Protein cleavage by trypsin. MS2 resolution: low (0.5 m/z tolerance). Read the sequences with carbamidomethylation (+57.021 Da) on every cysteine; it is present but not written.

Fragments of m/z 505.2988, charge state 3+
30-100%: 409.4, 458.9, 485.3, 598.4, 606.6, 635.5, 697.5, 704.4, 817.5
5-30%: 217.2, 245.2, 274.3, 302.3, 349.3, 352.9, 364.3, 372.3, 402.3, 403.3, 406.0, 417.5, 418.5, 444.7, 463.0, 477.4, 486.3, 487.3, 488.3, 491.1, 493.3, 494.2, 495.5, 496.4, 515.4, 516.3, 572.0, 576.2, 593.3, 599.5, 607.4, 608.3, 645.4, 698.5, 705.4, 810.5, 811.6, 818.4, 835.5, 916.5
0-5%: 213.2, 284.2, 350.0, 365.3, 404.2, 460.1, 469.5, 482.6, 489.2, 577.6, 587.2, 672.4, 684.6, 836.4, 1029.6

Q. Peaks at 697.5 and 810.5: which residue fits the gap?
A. Peak-to-peak difference 113.0; matches leucine or isoleucine (L/I), residue mass 113.1.

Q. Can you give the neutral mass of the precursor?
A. (m/z − 1.00728) × 3 = 1512.875 Da.

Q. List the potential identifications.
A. MIAPYQIVIIPQK
Confidence: very high
Other possibilities: none found

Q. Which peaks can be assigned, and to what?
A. b(2) at 245.2, y(6)++ at 349.3, b(6)++ at 352.9, y(3) at 372.3, y(7)++ at 406.0, b(7)++ at 409.4, b(8)++ at 458.9, y(4) at 485.3, y(4) M+1 at 486.3, b(9)++ at 515.4, b(10)++ at 572.0, b(5) at 576.2, y(5) at 598.4, y(5) M+1 at 599.5, y(11)++ at 635.5, b(12)++ at 684.6, y(6) at 697.5, y(6) M+1 at 698.5, b(6) at 704.4, b(6) M+1 at 705.4, y(7) at 810.5, y(7) M+1 at 811.6, b(7) at 817.5, b(7) M+1 at 818.4, b(8) at 916.5, b(9) at 1029.6

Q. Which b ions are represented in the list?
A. b2, b5, b6, b7, b8, b9, b10 and b12.

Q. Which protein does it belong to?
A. Probable proline--tRNA ligase, mitochondrial (CGI_10019275, K1RN82), residues 353 to 365 (other genes whose proteins hold it: 1).

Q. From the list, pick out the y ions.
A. y3, y4, y5, y6, y7 and y11.

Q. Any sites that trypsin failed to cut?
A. Missed cleavages: none.